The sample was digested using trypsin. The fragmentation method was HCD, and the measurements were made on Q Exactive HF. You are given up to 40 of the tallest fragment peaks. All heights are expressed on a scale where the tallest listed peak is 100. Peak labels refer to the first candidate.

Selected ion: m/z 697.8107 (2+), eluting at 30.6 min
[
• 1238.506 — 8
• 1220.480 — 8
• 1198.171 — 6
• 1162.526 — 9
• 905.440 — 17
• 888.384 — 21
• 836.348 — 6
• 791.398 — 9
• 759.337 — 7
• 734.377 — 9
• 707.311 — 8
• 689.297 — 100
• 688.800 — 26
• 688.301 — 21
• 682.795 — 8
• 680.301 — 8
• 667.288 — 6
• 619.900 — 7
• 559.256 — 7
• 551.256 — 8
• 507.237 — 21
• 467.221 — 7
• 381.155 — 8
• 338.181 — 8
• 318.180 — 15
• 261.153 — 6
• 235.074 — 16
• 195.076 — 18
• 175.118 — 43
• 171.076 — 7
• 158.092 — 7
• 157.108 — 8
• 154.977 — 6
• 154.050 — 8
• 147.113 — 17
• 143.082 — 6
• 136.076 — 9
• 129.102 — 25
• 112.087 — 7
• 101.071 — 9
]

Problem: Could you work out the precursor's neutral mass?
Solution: 1393.607 Da, i.e. (m/z − 1.00728) × 2.

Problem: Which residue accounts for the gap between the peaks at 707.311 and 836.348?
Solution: Measured gap 129.037 versus residue mass 129.043: a match to glutamate (E).

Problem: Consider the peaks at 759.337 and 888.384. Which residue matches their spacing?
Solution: A difference of 129.047 is observed; it matches glutamate (E), residue mass 129.043.

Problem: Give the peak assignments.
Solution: 101.071 -> immonium Q, 112.087 -> immonium R-NH3, 157.108 -> y1-H2O, 158.092 -> y1-NH3, 175.118 -> y1, 507.237 -> y4, 559.256 -> b4, 688.301 -> b5, 688.800 -> precursor-H2O++, 689.297 -> precursor-NH3++, 707.311 -> y6, 759.337 -> b6, 836.348 -> y7, 888.384 -> b7, 1220.480 -> b10, 1238.506 -> y10

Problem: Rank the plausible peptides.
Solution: RSWEEAETQCR, almost certain, 99%

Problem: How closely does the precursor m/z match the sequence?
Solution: A theoretical m/z of 697.8095 puts the error at +1.7 ppm.

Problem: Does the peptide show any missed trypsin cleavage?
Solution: 1: after R1.

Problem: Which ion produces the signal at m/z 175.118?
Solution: Peak m/z 175.118 -> y1: the last residue (R), charge 1+.